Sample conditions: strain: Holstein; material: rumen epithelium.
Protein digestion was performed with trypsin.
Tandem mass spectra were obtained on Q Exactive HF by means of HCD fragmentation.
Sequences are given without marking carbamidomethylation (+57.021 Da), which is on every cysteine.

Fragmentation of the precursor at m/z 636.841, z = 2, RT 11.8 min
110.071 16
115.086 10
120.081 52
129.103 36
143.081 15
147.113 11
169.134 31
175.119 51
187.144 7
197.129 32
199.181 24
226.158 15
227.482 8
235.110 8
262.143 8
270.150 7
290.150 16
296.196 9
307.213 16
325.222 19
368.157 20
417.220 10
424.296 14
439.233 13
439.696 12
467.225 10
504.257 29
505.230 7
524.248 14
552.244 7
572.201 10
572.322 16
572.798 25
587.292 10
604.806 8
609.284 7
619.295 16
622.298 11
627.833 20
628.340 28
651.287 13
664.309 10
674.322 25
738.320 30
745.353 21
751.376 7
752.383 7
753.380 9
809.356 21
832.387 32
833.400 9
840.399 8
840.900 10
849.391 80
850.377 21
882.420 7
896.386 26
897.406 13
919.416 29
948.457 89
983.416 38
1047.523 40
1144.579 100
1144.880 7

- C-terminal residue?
  R = arginine.

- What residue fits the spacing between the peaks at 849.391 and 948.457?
  The spacing of 99.066 matches valine (V), whose residue mass is 99.068.

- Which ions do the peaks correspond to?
  175.119 y1
290.150 y2
664.309 y5
849.391 y7
948.457 y8
1047.523 y9
1144.579 y10
572.798 y10++
226.158 b2
325.222 b3
424.296 b4
307.213 b3-H2O
752.383 b7-NH3
627.833 precursor-H2O++
296.196 int(PVV)
628.340 precursor-H2O++ M+1

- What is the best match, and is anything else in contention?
  - KPVVGQCTIDR [very high, 99%]
Probably mixed in: AAFSSASM[Oxidation]SGGAGR, charge 2, m/z 636.79; its peaks: b2 143.081, y5 417.220, y6 504.257, y7 651.287, y8 738.320, y9 809.356, y10 896.386